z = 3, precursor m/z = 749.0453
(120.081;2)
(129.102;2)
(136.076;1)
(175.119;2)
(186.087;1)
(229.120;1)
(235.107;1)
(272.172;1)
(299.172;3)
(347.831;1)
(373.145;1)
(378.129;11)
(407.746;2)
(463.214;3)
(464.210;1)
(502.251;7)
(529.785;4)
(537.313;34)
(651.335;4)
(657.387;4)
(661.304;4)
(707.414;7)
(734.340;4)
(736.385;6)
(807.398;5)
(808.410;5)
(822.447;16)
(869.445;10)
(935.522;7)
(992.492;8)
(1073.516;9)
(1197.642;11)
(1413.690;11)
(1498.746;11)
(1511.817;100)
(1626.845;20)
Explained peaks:
  175.119 y1 +R
  407.746 y7^2
  529.785 y9^2 +ED
  1511.817 y13
  1626.845 y14 +D
  378.129 b3 +FDD
  869.445 y15-17^2
  235.107 a2
  229.120 int(DL)
  120.081 F immonium
Call: FDDLQDPLKDEDVAEALRR - 90%
PTMs: none; Molecular formula: C96H153N27O35; Precursor mass error: +5.3 ppm; Explained intensity: 48%; Backbone bonds with an ion: 6 of 18; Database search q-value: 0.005; From protein: Cytochrome b-c1 complex subunit 7 (CHLRE_06g262700v5, A8HX89); Organism: Chlamydomonas reinhardtii

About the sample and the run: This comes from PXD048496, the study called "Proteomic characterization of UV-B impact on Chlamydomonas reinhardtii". The material is from Chlamydomonas reinhardtii. Conditions of this sample: material: cells, membrane-enriched pellet; treatment: control (UV-B blocked); time: 16 h; medium: High Salt Medium. The proteins were cleaved with trypsin. Note that the instrument was Q Exactive HF.